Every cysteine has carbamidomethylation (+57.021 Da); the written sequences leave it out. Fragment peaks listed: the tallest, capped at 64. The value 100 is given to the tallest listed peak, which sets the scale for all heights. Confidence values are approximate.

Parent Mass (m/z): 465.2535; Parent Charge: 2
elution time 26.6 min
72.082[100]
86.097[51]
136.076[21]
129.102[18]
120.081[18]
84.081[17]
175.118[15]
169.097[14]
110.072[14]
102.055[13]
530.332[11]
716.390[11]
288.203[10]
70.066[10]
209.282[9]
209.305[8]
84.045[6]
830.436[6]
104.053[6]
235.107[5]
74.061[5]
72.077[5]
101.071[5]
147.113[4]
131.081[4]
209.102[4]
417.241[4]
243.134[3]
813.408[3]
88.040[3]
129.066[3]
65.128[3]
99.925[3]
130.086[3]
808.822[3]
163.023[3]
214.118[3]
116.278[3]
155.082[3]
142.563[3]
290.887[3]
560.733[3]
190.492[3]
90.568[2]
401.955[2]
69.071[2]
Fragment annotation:
  72.082 immonium V
  84.045 immonium E-18
  86.097 immonium L/I
  102.055 immonium E
  175.118 y1
  214.118 b2
  243.134 int. EI
  288.203 y2
  417.241 y3
  530.332 y4
  716.390 y6
  813.408 y7-17
  830.436 y7
Top hit: VNGEIEIR [99%]
Modified residues: none | Chemical formula: C39H68N12O14 | Calculated mass: 928.4978 Da | Bond coverage: 6 of 7 | Protein's organism: Felis catus | Observed mass: 928.492 Da | Order not fixed by the main ion series: G3-E4

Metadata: The sample analysed here came from Felis catus. Sample details: material: brain tissue; health: healthy. For digestion, trypsin was used. MS2 spectra: HCD, acquired on Q Exactive HF.